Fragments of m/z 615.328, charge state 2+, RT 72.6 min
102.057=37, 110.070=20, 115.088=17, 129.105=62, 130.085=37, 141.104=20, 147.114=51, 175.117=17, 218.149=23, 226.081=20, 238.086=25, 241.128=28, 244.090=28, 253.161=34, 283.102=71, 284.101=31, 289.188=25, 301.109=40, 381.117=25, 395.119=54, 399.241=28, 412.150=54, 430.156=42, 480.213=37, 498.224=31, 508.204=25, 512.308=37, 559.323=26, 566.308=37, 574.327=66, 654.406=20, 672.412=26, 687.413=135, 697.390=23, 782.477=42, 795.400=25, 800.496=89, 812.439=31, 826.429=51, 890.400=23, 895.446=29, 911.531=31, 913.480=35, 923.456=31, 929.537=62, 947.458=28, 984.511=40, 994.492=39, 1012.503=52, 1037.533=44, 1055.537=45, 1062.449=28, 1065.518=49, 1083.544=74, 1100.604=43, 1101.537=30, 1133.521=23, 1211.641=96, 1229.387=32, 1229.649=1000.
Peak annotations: {"147.114": "y1", "218.149": "y2", "289.188": "y3", "574.327": "y5", "687.413": "y6", "800.496": "y7", "929.537": "y8", "1100.604": "y10", "301.109": "b3", "430.156": "b4", "812.439": "b7", "1012.503": "b9", "1083.544": "b10", "130.085": "y1-NH3", "782.477": "y7-H2O", "911.531": "y8-H2O", "283.102": "b3-H2O", "412.150": "b4-H2O", "795.400": "b7-NH3", "923.456": "b8-H2O", "994.492": "b9-H2O", "1065.518": "b10-H2O", "102.057": "a1", "984.511": "a9", "1229.649": "precursor"}
Assignment: EGNEIIREAAK, 99%
Modifications: none | Monoisotopic mass: 1228.6412 Da | Matched intensity: 66% | Backbone bonds with an ion: 9 of 10 | Observed mass: 1228.641 Da

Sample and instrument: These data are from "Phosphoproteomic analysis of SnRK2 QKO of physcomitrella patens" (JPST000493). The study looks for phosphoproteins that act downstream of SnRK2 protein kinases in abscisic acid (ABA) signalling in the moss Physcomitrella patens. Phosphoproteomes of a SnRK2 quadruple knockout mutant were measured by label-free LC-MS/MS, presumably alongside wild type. Experimental condition: organism: Physcomitrella patens. Enzymatic digestion was performed using trypsin. Instrument: TripleTOF 5600.